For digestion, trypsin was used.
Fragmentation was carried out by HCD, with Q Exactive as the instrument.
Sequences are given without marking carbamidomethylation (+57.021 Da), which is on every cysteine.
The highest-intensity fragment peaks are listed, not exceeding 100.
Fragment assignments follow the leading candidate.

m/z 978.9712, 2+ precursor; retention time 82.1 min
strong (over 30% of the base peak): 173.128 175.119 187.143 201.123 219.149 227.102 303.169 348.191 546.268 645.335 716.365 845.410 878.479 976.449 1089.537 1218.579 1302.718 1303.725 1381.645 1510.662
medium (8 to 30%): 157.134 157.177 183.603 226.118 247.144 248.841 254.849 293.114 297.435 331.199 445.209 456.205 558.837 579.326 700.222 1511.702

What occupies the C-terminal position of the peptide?
The residue is arginine (R).

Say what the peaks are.
| m/z | ion |
|---|---|
| 173.128 | a2 |
| 175.119 | y1 |
| 201.123 | b2 |
| 219.149 | int(FV-CO) |
| 247.144 | int(FV) |
| 293.114 | int(EY) |
| 348.191 | b3 |
| 445.209 | int(LMEA) |
| 546.268 | y4 |
| 645.335 | y5 |
| 716.365 | y6 |
| 845.410 | y7 |
| 976.449 | y8 |
| 1089.537 | y9 |
| 1218.579 | y10 |
| 1381.645 | y11 |

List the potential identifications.
SLFVEYELMEAVQQDR
Chance of being right: 99%

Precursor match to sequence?
The theoretical m/z is 978.9722, which gives an error of -1.0 ppm.

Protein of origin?
Developmental regulator flbA (MMYC01_208962, A0A175VRL4), residues 437 to 452.

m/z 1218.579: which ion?
m/z: 1218.579 | Ion: y10 | Description: the last 10 residues (ELMEAVQQDR), charge 1+